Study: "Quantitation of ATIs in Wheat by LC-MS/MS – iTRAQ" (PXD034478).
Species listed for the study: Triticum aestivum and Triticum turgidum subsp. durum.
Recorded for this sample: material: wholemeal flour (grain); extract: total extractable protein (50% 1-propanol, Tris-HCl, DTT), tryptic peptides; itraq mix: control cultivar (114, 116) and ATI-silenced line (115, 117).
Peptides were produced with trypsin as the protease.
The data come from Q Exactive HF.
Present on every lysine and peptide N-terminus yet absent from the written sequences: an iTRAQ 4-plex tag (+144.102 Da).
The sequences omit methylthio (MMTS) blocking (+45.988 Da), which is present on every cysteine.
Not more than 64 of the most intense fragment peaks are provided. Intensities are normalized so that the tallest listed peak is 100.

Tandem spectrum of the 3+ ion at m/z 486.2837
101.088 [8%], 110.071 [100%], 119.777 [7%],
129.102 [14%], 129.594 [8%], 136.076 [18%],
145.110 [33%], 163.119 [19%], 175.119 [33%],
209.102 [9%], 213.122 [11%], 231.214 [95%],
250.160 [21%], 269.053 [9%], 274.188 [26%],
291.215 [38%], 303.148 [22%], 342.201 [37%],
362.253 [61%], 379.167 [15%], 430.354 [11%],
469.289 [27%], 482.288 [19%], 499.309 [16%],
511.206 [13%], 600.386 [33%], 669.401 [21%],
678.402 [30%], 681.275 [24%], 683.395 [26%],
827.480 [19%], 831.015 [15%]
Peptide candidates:
#1 LASAISSPSHAK | fairly confident, 90%
Molecular formula: C58[13C]6H109N17[15N]2O19
Theoretical neutral mass: 1455.8289 Da
Precursor mass error: +0.2 ppm
Backbone bonds with an ion: 5 of 11
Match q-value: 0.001
Precursor neutral mass: 1455.829 Da
Residues the ladder does not order: L1-I5, P8-S9
Peak identities:
y1+ +K: 291.215
y2+ +A: 362.253
y3+ +H: 499.309
y3++: 250.160
y5+ +PS: 683.395
y5++: 342.201
b5+: 600.386
y1-NH3+: 274.188
y3-NH3+: 482.288
b4-H2O+: 469.289
b6-H2O+: 669.401
internal HA: 209.102
imm H: 110.071
intact tag: 145.110